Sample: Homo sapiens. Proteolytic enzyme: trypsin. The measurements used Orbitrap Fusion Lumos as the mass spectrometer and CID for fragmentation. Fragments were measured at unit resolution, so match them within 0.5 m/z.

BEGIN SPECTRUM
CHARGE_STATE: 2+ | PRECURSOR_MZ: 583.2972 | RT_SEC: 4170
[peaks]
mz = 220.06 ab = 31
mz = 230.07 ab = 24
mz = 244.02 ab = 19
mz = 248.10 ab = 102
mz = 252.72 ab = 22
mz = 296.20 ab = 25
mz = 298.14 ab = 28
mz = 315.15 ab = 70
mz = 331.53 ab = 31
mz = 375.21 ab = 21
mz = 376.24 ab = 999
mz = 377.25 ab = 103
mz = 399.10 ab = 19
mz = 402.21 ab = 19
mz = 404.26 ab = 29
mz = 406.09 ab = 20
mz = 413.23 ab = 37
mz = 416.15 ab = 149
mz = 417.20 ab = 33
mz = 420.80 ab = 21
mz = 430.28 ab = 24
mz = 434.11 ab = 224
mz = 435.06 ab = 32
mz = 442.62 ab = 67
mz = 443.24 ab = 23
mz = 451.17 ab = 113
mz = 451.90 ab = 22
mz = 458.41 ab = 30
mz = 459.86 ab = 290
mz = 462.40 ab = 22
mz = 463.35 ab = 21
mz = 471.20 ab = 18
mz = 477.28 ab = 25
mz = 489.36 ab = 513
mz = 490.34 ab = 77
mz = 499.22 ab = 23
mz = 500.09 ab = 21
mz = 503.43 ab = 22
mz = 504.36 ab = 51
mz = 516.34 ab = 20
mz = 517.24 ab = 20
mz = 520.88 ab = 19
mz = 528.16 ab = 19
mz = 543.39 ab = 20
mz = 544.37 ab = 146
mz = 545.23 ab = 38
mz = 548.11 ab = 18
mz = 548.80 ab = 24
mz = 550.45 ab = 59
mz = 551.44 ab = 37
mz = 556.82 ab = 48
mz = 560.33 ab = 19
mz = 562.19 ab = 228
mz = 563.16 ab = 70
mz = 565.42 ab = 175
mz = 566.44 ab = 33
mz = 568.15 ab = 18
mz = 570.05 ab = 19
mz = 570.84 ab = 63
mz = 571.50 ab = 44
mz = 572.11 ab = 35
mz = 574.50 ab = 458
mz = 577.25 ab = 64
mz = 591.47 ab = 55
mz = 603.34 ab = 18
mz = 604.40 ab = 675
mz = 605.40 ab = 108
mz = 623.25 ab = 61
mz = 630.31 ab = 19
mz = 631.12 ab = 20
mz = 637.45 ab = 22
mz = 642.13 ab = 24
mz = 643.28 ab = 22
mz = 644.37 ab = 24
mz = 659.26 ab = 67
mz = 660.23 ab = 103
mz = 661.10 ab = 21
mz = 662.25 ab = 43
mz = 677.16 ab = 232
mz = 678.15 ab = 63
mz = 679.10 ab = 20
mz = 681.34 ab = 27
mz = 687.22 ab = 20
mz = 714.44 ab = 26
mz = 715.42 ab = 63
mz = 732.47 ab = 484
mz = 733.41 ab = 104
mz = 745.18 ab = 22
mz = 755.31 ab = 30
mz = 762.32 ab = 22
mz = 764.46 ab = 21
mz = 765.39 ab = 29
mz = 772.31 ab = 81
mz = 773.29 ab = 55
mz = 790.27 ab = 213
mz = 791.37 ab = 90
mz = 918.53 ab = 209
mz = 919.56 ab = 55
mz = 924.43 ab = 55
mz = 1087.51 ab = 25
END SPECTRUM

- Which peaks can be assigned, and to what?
  y1 = 376.24, y2 = 489.36, y3 = 604.40, y4 = 732.47, y5 = 918.53, y5++ = 459.86, b2 = 248.10, b3 = 434.11, b4 = 562.19, b5 = 677.16, b6 = 790.27, y4-H2O = 714.44, y4-NH3 = 715.42, b2-H2O = 230.07, b3-H2O = 416.15, b5-H2O = 659.26, b5-NH3 = 660.23, b6-H2O = 772.31, a2 = 220.06, a6 = 762.32, precursor-H2O++ = 574.50, y1 M+1 = 377.25, b3-H2O M+1 = 417.20, b3 M+1 = 435.06, y2 M+1 = 490.34, b4 M+1 = 563.16, y3 M+1 = 605.40, b5-NH3 M+1 = 661.10, b5 M+1 = 678.15, y4 M+1 = 733.41, b6 M+1 = 791.37, y5 M+1 = 919.56

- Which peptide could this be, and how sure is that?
    C(cam)SWQDLK(tmt) (very strong)